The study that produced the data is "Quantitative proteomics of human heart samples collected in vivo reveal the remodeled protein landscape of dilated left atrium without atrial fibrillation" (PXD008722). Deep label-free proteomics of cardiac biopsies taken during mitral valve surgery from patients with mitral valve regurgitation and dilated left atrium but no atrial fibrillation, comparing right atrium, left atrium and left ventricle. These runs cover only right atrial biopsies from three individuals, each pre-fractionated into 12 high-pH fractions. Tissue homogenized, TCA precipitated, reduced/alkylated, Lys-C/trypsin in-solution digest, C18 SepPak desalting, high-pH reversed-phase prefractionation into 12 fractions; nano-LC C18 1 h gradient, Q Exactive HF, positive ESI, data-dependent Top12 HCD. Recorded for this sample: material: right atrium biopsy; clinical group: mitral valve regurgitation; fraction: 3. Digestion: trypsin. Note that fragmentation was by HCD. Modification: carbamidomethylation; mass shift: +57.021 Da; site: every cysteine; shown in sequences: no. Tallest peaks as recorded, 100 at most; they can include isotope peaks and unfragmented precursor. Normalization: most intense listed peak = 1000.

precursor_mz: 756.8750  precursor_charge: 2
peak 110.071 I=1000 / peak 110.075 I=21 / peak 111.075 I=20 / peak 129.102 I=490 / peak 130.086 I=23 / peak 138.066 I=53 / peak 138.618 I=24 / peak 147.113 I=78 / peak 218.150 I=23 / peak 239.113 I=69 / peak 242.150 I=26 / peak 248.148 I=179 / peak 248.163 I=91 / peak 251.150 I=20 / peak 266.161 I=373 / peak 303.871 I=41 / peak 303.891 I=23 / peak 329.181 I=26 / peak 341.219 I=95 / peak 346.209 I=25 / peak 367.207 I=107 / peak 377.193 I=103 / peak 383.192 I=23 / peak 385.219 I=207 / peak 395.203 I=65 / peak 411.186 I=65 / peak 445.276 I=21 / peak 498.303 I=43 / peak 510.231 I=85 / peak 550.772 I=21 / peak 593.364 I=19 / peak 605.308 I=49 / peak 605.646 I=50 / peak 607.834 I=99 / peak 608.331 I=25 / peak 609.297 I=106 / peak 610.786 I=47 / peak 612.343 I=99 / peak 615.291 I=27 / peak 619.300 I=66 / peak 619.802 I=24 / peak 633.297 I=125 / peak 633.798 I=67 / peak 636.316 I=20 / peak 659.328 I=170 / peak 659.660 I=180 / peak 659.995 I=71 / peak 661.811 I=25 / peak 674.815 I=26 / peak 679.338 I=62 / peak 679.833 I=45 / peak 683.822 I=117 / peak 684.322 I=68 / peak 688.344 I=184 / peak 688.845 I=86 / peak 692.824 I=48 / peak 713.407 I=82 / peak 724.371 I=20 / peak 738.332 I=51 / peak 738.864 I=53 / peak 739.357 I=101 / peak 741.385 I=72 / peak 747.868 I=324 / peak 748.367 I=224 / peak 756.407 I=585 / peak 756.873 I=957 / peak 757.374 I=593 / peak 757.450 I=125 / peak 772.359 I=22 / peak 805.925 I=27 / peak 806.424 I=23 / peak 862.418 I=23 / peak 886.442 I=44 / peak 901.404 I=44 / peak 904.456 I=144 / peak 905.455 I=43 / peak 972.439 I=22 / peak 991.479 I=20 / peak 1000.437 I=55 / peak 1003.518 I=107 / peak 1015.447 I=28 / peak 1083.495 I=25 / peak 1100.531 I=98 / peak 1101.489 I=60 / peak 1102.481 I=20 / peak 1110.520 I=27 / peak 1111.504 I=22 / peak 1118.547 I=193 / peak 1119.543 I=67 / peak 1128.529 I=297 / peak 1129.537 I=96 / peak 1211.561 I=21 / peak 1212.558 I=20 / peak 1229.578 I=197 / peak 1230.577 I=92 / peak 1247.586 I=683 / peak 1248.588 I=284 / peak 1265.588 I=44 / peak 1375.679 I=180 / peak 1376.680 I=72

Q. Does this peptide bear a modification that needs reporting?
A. None.

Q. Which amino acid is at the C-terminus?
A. It is lysine (K).

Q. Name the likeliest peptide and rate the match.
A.
  HKEDVYENLHTK (confidence 99%)

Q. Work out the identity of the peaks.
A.
mz,ion
110.071,H immonium
111.075,H immonium isotope
129.102,y1-H2O
130.086,y1-NH3
147.113,y1
239.113,int(HT)
248.148,b2-H2O
248.163,y2
251.150,int(LH)
266.161,b2
367.207,a3
377.193,b3-H2O
385.219,y3
395.203,b3
498.303,y4
510.231,b4
550.772,y9-H2O++
609.297,b5
612.343,y5
615.291,y10-H2O++
633.297,b10++
633.798,b10++ isotope
674.815,b11-H2O++
679.338,y11-H2O++
683.822,b11++
684.322,b11++ isotope
688.344,y11++
688.845,y11++ isotope
741.385,y6
747.868,precursor-H2O++
748.367,precursor-H2O++ isotope
756.873,precursor++
757.374,precursor++ isotope
772.359,b6
886.442,y7-H2O
901.404,b7
904.456,y7
905.455,y7 isotope
1003.518,y8
1015.447,b8
1100.531,y9-H2O
1110.520,b9-H2O
1111.504,b9-NH3
1118.547,y9
1119.543,y9 isotope
1128.529,b9
1129.537,b9 isotope
1229.578,y10-H2O
1230.577,y10-H2O isotope
1247.586,y10
1248.588,y10 isotope
1265.588,b10
1375.679,y11
1376.680,y11 isotope

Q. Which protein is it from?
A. Tyrosine-protein phosphatase non-receptor type 6 (PTPN6, P29350), residues 559 to 570.

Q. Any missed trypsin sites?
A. 1; cleavage was missed after K2.